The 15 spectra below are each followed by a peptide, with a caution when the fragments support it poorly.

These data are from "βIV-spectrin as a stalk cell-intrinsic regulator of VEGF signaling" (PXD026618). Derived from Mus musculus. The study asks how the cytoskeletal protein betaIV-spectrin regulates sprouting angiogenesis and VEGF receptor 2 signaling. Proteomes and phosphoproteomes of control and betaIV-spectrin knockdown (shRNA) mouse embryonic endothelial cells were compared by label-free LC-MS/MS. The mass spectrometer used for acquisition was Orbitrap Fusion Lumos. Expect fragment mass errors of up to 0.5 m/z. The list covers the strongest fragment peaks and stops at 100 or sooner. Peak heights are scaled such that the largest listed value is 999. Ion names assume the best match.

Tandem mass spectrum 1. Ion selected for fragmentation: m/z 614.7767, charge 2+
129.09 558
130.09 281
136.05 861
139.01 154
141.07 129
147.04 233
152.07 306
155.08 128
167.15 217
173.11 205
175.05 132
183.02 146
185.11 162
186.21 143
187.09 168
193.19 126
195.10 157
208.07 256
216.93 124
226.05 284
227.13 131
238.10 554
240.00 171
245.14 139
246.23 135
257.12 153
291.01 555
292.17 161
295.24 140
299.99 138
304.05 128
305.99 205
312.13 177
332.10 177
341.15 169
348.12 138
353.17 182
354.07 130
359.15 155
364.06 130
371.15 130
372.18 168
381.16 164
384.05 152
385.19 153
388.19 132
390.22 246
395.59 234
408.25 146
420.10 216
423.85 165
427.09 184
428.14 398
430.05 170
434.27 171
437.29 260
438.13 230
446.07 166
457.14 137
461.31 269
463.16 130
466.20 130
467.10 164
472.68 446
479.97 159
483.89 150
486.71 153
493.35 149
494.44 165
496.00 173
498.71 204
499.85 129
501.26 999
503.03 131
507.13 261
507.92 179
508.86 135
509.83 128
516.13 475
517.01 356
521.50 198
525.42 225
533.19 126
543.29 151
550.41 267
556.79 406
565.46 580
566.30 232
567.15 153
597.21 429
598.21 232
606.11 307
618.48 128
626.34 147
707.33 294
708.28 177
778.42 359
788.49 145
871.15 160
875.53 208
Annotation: 129.09 -> y1-H2O; 147.04 -> y1; 187.09 -> b2; 291.01 -> y3; 353.17 -> b4-H3PO4; 354.07 -> b3; 372.18 -> y4-H2O; 390.22 -> y4; 472.68 -> y10-H3PO4(2+); 501.26 -> y5-H2O; 707.33 -> y7; 708.28 -> y7 iso1; 778.42 -> y8
Peptide candidates:
1) VSS(ph)PATSEVSGK 95%
Modified residues: phosphorylation on S3
Formula: C47H82N13O23P
Precursor error: +0.4 ppm
Backbone bonds with an ion: 7 of 11
Protein match: Tetratricopeptide repeat protein 28 (Ttc28, Q80XJ3)
Position in protein: 2237-2248

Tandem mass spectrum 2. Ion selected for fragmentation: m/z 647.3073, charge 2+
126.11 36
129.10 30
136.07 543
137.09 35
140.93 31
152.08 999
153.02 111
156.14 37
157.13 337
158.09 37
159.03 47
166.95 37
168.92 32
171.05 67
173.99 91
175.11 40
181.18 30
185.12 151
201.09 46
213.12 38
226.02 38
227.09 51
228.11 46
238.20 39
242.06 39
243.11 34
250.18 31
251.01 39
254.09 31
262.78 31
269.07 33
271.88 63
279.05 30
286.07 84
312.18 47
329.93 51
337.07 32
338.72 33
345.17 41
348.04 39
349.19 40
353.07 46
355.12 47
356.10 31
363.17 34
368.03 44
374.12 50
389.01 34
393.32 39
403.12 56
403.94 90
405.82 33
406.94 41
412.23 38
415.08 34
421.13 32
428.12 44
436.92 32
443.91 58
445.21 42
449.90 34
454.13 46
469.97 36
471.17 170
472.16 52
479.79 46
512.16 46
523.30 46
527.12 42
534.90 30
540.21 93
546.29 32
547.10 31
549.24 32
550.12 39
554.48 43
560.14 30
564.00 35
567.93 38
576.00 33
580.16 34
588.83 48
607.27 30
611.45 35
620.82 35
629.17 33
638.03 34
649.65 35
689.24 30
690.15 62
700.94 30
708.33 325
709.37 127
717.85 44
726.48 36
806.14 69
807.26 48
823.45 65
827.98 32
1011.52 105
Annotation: 157.13 -> a2; 185.12 -> b2; 254.09 -> b3-H3PO4; 355.12 -> b4-H3PO4; 374.12 -> y3; 471.17 -> y4; 472.16 -> y4 iso1; 540.21 -> a5 or y5-H2O; 550.12 -> b5-H2O; 708.33 -> y7-H2O or a7; 1011.52 -> y10-H3PO4
Peptide candidates:
1) ALS(ph)TDPASPNLK 40%
2) ALST(ph)DPASPNLK 30%
3) ALSTDPAS(ph)PNLK 30%
These differ only in where the modification sits.
Protein match: Talin-1 (Tln1, P26039)
Position in protein: 1321-1332

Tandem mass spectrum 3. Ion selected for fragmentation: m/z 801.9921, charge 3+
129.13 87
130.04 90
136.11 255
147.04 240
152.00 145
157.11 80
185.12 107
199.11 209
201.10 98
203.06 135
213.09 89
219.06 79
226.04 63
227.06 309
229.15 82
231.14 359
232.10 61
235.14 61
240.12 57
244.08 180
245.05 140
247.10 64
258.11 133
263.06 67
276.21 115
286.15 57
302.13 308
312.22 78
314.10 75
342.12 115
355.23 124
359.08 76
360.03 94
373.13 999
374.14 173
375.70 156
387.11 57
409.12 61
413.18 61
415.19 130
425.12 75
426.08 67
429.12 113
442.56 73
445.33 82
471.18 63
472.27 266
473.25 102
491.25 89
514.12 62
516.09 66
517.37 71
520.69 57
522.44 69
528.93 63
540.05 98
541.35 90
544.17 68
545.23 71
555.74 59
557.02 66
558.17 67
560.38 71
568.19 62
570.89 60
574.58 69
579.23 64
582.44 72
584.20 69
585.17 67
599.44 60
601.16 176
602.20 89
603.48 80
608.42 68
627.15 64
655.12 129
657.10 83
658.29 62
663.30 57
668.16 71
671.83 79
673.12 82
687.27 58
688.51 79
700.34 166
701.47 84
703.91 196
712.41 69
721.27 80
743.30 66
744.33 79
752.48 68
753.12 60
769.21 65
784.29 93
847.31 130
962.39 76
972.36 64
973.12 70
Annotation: 130.04 -> y1-NH3; 147.04 -> y1; 203.06 -> a2; 213.09 -> b2-H2O; 231.14 -> b2; 258.11 -> y2-H2O; 276.21 -> y2; 302.13 -> b3; 373.13 -> y3; 374.14 -> y3 iso1; 415.19 -> b4; 472.27 -> y4; 473.25 -> y4 iso1; 544.17 -> b5; 601.16 -> y5; 602.20 -> y5 iso1; 603.48 -> y10(2+); 700.34 -> y6; 701.47 -> y6 iso1; 847.31 -> y7; 962.39 -> y8; 972.36 -> b9-H3PO4
Peptide candidates:
1) TEALEDS(ph)EDEDQDFVEVPEK 99%
Modified residues: phosphorylation on S7
Formula: C97H147N22O47P
Precursor error: +0.8 ppm
Backbone bonds with an ion: 13 of 19
Protein match: UV-stimulated scaffold protein A (Uvssa, Q9D479)
Position in protein: 397-416

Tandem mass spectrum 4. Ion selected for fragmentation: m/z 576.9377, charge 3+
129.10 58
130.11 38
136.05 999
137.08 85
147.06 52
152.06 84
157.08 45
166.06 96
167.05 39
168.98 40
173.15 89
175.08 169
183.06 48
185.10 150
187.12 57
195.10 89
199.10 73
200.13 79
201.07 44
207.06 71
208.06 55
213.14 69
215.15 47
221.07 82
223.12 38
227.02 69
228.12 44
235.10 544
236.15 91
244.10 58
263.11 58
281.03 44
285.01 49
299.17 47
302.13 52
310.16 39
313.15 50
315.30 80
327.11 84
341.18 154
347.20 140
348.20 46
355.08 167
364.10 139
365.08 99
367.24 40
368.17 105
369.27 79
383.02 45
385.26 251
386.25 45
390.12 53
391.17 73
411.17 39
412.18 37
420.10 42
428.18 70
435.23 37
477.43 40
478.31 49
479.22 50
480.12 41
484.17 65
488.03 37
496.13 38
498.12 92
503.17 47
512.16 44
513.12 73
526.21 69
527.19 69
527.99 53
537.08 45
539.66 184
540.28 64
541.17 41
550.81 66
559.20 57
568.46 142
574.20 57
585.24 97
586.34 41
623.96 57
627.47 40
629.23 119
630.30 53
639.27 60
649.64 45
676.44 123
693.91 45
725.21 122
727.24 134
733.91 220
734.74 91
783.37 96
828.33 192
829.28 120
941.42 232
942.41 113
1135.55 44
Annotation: 136.05 -> immonium Y; 157.08 -> y1-H2O; 175.08 -> y1; 235.10 -> a2; 263.11 -> b2; 367.24 -> y3-H2O; 368.17 -> y3-NH3; 385.26 -> y3; 386.25 -> y3 iso1; 484.17 -> y4; 539.66 -> y8(2+); 568.46 -> y9(2+); 585.24 -> y5; 586.34 -> y5 iso1; 676.44 -> y11(2+); 733.91 -> y12(2+); 783.37 -> y13(2+); 828.33 -> y6; 829.28 -> y6 iso1; 941.42 -> y7; 942.41 -> y7 iso1; 1135.55 -> y9
Peptide candidates:
1) YVDSEGHLY(ph)TVPIR 95%
Modified residues: phosphorylation on Y9
Formula: C75H114N19O26P
Precursor error: -0.4 ppm
Backbone bonds with an ion: 11 of 13
Protein match: Caveolin-1 (Cav1, P49817)
Position in protein: 6-19

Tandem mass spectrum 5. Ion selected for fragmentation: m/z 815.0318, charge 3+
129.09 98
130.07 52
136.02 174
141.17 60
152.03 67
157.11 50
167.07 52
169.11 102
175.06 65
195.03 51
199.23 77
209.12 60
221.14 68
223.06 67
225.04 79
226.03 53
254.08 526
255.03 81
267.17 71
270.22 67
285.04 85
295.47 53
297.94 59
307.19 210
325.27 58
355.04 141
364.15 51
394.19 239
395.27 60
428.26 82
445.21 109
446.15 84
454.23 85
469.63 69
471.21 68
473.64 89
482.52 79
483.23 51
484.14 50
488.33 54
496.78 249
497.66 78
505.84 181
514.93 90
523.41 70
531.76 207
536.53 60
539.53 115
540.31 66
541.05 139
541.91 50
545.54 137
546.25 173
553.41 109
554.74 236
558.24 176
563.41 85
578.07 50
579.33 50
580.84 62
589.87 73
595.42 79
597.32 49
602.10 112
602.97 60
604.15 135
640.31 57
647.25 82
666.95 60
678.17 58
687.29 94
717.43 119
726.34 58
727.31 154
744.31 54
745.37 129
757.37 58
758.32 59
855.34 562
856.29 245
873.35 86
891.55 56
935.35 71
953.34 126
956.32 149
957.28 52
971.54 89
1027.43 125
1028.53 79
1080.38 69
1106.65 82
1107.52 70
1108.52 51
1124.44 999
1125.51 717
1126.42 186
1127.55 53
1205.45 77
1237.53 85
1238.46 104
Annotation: 129.09 -> a1; 152.03 -> y2(2+); 175.06 -> y1; 254.08 -> b2; 285.04 -> y2-H2O; 307.19 -> b3-H2O; 394.19 -> b4-H3PO4; 395.27 -> b4-H3PO4 iso1; 428.26 -> y8(2+); 454.23 -> y4-NH3; 471.21 -> y4; 496.78 -> b13(3+); 554.74 -> b10-H3PO4(2+); 558.24 -> y5; 604.15 -> b10(2+); 687.29 -> y6; 758.32 -> y7; 855.34 -> y8; 856.29 -> y8 iso1; 956.32 -> y9; 957.28 -> y9 iso1; 1027.43 -> y10; 1028.53 -> y10 iso1; 1124.44 -> y11; 1125.51 -> y11 iso1; 1237.53 -> y12
Peptide candidates:
1) RPAS(ph)PSS(ph)PEHLPATPAESPAQR 55%
2) RPASPS(ph)S(ph)PEHLPATPAESPAQR 35%
3) RPAS(ph)PS(ph)SPEHLPATPAESPAQR 10%
These differ only in where the modification sits.
Protein match: Sin3 histone deacetylase corepressor complex component SDS3 (Suds3, Q8BR65)
Position in protein: 231-252

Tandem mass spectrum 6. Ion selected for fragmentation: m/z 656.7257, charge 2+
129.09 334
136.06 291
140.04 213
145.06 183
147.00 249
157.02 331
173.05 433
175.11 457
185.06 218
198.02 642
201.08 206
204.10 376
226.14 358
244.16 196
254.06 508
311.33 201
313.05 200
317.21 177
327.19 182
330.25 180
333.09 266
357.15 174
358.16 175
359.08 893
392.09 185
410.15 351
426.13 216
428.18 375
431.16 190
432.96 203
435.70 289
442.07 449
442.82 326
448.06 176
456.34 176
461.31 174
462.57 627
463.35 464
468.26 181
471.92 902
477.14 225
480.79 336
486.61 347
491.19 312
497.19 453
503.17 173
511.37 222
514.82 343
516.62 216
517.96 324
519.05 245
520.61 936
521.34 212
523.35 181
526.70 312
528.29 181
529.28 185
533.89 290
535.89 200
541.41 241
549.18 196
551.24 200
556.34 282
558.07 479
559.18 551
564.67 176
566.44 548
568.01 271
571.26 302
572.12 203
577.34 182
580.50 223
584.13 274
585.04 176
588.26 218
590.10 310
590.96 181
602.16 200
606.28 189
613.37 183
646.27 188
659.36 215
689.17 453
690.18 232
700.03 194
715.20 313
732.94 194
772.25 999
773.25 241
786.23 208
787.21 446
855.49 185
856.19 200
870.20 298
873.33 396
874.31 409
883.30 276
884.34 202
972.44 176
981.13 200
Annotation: 157.02 -> b2-H3PO4; 175.11 -> y1; 244.16 -> b3-H3PO4 or y2-H2O; 359.08 -> y3; 428.18 -> b5-H3PO4 or y4-H3PO4; 480.79 -> y10-H3PO4(2+); 602.16 -> b7-H3PO4 or y6-H3PO4; 613.37 -> y11(2+) or y5; 689.17 -> b8-H3PO4 or y7-H3PO4; 787.21 -> y7 or b8; 856.19 -> b9-H3PO4; 873.33 -> y9-H3PO4; 874.31 -> y8
Peptide candidates:
1) SS(ph)SPSSSSS(ph)PSR 30%
2) SSS(ph)PSSSSS(ph)PSR 30%
3) S(ph)SSPSSSSS(ph)PSR 25%
These differ only in where the modification sits.
Protein match: Apoptotic chromatin condensation inducer in the nucleus (Acin1, Q9JIX8)
Position in protein: 581-592

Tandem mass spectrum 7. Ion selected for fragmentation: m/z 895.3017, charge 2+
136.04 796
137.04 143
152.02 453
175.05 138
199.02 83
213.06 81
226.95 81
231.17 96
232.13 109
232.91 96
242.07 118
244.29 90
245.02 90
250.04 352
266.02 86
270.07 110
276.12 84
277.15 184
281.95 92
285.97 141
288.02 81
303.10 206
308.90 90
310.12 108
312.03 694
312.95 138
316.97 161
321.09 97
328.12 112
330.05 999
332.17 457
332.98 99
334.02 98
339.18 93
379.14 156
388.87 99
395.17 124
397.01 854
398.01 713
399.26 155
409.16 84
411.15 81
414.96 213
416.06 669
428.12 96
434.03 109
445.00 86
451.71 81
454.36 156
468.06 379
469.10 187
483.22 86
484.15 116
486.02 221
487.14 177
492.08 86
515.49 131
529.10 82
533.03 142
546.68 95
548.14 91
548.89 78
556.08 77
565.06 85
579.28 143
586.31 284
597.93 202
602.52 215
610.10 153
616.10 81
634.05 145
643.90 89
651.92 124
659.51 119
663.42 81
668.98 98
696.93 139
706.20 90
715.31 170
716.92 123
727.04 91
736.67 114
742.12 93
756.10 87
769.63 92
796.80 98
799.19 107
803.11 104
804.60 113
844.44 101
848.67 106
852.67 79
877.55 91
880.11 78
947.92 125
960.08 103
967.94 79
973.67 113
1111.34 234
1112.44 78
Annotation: 175.05 -> y1; 231.17 -> a2; 303.10 -> y2; 328.12 -> b3-H3PO4; 416.06 -> y3; 483.22 -> b4; 586.31 -> y5; 715.31 -> y6; 844.44 -> y7
Peptide candidates:
1) EES(ph)GS(ph)S(ph)EEEAVLQR 99%
Modified residues: phosphorylation on S3, phosphorylation on S5 and phosphorylation on S6
Formula: C61H103N18O38P3
Precursor error: -0.3 ppm
Backbone bonds with an ion: 7 of 13
Protein match: HIRA-interacting protein 3 (Hirip3, Q8BLH7)
Position in protein: 203-216

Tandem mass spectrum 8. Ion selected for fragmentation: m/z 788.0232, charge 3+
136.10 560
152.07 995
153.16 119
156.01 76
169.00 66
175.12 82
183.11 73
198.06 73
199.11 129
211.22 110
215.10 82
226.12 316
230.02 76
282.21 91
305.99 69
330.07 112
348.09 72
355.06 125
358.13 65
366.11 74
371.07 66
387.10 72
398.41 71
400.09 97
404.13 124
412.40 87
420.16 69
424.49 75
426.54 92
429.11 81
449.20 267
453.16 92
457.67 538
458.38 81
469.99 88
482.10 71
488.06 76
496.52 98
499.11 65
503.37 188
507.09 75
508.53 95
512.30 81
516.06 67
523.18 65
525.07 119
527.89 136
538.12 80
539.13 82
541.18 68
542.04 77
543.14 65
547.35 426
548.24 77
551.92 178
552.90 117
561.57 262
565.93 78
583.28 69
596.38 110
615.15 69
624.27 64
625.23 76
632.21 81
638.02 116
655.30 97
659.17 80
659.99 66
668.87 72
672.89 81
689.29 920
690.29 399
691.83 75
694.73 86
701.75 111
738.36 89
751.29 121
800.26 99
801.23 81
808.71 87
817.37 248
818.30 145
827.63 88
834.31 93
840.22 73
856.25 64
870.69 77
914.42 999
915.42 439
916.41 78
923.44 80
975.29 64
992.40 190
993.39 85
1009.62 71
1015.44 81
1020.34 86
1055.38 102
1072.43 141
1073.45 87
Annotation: 175.12 -> y1; 183.11 -> a2; 211.22 -> b2; 282.21 -> b3; 387.10 -> y3-NH3; 404.13 -> y3; 457.67 -> y8(2+); 503.37 -> y4; 507.09 -> b5; 625.23 -> b13-H3PO4(2+); 632.21 -> y5; 689.29 -> y6; 690.29 -> y6 iso1; 751.29 -> b7; 817.37 -> y7; 818.30 -> y7 iso1; 834.31 -> b8-H2O; 914.42 -> y8; 915.42 -> y8 iso1; 923.44 -> b9; 992.40 -> b10-H3PO4 or y18(2+); 1015.44 -> y9; 1072.43 -> y10; 1073.45 -> y10 iso1
Peptide candidates:
1) LPAPQEDTAS(ph)EAGTPQGEVQTR 70%
2) LPAPQEDT(ph)ASEAGTPQGEVQTR 15%
3) LPAPQEDTASEAGT(ph)PQGEVQTR 10%
These differ only in where the modification sits.
Protein match: RNA-binding protein Raly (Raly, Q64012)
Position in protein: 261-282

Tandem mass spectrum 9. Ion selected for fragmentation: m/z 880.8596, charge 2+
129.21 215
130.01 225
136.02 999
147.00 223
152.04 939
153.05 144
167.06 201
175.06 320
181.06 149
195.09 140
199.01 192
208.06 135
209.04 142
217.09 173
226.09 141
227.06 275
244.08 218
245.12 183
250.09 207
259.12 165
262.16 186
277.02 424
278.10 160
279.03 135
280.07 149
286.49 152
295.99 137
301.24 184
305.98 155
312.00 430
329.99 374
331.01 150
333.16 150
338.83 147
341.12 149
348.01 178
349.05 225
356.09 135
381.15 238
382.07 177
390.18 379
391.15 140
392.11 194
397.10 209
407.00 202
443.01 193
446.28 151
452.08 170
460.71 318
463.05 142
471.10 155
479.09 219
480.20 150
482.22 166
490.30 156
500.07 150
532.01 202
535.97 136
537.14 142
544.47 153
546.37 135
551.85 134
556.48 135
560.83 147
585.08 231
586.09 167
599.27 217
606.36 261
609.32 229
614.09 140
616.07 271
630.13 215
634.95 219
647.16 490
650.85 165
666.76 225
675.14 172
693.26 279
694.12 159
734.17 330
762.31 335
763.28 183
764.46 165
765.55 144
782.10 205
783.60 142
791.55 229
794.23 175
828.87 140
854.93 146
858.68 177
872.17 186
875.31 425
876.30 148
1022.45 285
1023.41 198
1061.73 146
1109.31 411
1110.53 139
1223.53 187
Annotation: no ion series assigned
Peptide candidates: no peptide assigned

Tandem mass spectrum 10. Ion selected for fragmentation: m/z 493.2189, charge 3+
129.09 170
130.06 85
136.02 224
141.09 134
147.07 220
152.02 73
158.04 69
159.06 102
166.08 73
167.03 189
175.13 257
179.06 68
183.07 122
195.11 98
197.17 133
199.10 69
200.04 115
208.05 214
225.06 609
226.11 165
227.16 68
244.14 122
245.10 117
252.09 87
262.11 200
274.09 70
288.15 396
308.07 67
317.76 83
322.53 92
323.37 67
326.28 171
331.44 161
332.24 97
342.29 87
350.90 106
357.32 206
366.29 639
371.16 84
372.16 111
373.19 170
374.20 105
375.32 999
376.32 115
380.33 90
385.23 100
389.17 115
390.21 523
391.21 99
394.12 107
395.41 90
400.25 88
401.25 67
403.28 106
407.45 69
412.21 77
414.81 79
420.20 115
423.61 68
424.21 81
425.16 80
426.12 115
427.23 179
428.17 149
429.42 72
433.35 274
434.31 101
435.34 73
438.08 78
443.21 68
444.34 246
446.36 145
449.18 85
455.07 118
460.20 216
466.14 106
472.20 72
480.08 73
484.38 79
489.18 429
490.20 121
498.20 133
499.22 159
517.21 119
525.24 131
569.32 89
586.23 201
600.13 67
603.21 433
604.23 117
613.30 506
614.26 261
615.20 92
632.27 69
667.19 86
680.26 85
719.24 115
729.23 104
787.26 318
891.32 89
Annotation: 158.04 -> y1-NH3; 175.13 -> y1; 225.06 -> b2; 244.14 -> y2-H2O; 262.11 -> y2; 308.07 -> b3-H2O; 350.90 -> y6(2+); 372.16 -> y3-H2O; 373.19 -> y3-NH3; 389.17 -> b8-H3PO4(2+); 390.21 -> y3; 391.21 -> y3 iso1; 438.08 -> b8(2+); 446.36 -> b9-H3PO4(2+); 472.20 -> y4-NH3; 480.08 -> b5-H2O; 489.18 -> y4; 490.20 -> y4 iso1; 498.20 -> b5; 586.23 -> y5-NH3; 603.21 -> y5; 604.23 -> y5 iso1; 680.26 -> b7-H3PO4; 891.32 -> b9-H3PO4
Peptide candidates:
1) SHTGDLS(ph)PNVQSR 98%
Modified residues: phosphorylation on S7
Formula: C56H93N20O25P
Precursor error: -0.7 ppm
Backbone bonds with an ion: 8 of 12
Protein match: Arf-GAP with SH3 domain, ANK repeat and PH domain-containing protein 1 (Asap1, Q9QWY8)
Position in protein: 1039-1051

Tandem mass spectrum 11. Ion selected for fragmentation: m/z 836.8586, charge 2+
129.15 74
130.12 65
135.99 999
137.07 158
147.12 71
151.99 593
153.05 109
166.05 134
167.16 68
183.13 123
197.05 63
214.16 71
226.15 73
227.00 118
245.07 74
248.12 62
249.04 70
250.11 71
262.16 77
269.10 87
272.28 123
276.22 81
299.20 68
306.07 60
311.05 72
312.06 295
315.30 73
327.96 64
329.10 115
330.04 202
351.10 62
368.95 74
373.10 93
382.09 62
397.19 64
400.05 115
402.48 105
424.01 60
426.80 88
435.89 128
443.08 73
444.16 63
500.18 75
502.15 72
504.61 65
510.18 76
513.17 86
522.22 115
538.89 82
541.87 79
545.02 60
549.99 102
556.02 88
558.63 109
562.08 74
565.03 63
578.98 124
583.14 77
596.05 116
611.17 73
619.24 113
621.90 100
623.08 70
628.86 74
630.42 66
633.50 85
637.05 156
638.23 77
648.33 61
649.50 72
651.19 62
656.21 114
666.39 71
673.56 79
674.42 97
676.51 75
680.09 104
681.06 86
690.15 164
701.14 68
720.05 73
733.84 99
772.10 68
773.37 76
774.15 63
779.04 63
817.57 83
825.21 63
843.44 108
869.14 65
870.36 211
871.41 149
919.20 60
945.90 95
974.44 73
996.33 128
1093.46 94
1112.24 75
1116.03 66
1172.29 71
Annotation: 135.99 -> immonium Y; 272.28 -> y2; 382.09 -> y3-H2O; 400.05 -> y3; 435.89 -> y7(2+); 513.17 -> y4; 578.98 -> b6; 773.37 -> y6; 870.36 -> y7; 871.41 -> y7 iso1; 996.33 -> y9-H3PO4; 1093.46 -> y10-H3PO4
Peptide candidates:
1) AGSVS(ph)PGS(ph)PPYLQPR 90%
Modified residues: phosphorylation on S5 and phosphorylation on S8
Formula: C67H107N19O27P2
Precursor error: -1.9 ppm
Backbone bonds with an ion: 6 of 14
Protein match: Tensin-2 (Tns2, Q8CGB6)
Position in protein: 828-842

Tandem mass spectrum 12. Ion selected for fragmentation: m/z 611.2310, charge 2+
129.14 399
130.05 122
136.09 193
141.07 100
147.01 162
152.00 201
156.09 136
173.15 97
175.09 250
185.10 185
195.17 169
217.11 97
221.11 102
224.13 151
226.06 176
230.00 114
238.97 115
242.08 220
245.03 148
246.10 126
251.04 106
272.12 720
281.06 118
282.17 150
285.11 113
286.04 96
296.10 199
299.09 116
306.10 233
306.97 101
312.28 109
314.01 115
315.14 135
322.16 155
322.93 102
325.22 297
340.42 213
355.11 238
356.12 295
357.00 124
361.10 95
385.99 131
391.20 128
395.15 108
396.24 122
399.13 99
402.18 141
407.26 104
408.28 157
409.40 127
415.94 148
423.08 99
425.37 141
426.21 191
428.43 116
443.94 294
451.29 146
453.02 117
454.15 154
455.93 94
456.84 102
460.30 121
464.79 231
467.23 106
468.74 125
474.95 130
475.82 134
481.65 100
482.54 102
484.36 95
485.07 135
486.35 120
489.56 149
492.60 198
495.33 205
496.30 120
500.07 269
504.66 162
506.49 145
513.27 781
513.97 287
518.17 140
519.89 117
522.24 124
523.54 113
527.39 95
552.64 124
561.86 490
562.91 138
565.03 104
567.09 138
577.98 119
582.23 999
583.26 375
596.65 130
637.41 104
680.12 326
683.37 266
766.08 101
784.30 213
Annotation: 141.07 -> b2-H3PO4; 175.09 -> y1; 238.97 -> b2; 242.08 -> b3-H3PO4; 272.12 -> y2; 423.08 -> b4-H2O; 561.86 -> p-H3PO4(2+); 582.23 -> y6-H3PO4; 680.12 -> y6; 683.37 -> y7-H3PO4; 784.30 -> y8-H3PO4
Peptide candidates:
1) S(ph)ATTTPSGS(ph)PR 75%
2) S(ph)ATTTPS(ph)GSPR 15%
These differ only in where the modification sits.
Protein match: AP2-associated protein kinase 1 (Aak1, Q3UHJ0)
Position in protein: 668-678

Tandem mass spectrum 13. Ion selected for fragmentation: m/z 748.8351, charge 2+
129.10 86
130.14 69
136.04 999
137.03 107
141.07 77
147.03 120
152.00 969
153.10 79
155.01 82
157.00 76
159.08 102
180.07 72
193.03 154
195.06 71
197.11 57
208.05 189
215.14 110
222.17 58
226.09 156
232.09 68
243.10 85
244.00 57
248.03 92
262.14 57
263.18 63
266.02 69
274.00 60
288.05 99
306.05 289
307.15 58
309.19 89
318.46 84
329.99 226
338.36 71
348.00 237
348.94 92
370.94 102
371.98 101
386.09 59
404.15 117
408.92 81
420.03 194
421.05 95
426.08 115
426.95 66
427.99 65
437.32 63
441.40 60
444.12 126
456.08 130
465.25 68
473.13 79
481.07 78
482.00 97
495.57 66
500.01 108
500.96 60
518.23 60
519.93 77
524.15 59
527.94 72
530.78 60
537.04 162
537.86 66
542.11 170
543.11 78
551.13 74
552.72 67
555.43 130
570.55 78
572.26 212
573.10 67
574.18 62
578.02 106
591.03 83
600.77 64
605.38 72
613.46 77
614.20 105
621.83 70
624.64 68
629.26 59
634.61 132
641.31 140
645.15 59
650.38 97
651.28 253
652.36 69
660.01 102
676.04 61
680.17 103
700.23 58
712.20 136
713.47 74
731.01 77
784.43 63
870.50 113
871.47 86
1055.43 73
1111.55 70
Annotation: no ion series assigned
Peptide candidates: no peptide assigned

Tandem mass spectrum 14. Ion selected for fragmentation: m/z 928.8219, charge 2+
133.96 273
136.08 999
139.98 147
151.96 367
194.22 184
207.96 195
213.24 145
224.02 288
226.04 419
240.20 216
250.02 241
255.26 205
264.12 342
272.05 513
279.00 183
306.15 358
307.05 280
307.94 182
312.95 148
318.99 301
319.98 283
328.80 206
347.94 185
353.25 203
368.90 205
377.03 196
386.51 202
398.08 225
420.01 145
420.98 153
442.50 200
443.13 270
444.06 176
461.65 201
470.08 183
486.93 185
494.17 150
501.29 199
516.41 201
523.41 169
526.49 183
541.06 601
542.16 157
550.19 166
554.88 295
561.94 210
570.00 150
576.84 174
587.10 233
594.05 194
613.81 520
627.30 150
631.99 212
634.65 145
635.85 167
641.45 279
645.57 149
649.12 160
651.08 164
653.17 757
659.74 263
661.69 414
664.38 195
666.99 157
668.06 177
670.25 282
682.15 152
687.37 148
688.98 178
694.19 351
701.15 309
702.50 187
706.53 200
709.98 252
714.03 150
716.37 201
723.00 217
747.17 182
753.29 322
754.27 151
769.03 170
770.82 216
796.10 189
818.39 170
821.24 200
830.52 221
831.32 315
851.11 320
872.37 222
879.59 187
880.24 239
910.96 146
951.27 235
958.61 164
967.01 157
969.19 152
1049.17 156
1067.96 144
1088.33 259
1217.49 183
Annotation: no ion series assigned
Peptide candidates: unidentified

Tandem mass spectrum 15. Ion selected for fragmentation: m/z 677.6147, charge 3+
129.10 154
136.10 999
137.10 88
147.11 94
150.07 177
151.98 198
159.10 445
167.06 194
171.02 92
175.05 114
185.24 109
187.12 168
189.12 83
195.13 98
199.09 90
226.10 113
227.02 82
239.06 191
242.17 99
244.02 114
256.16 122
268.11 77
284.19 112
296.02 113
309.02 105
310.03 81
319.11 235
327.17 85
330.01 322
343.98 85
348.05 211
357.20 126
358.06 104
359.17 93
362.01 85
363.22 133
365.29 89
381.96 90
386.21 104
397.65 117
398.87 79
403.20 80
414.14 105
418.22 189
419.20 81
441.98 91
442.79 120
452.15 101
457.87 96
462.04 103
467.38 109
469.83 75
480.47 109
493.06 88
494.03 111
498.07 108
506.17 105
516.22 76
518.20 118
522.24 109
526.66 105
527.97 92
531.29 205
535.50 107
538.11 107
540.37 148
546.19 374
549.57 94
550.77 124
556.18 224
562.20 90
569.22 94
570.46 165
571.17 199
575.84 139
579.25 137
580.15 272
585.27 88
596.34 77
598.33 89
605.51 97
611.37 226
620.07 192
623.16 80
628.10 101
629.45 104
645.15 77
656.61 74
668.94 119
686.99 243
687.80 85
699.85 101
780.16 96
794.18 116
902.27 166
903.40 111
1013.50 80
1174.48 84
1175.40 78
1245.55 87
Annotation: 159.10 -> a2; 175.05 -> y1; 187.12 -> b2; 319.11 -> y3; 418.22 -> y4; 546.19 -> y6; 645.15 -> p-H3PO4(3+); 1174.48 -> y13-H3PO4; 1175.40 -> y13-H3PO4 iso1; 1245.55 -> y14-H3PO4
Peptide candidates:
1) SVSTPSEAGSQDS(ph)GDGAVGSR 85%
2) SVSTPSEAGS(ph)QDSGDGAVGSR 5%
These differ only in where the modification sits.
Modified residues: phosphorylation on S13
Formula: C75H124N25O39P
Precursor error: -0.2 ppm
Backbone bonds with an ion: 5 of 20
Protein match: Cytoplasmic dynein 1 intermediate chain 2 (Dync1i2, O88487)
Position in protein: 86-106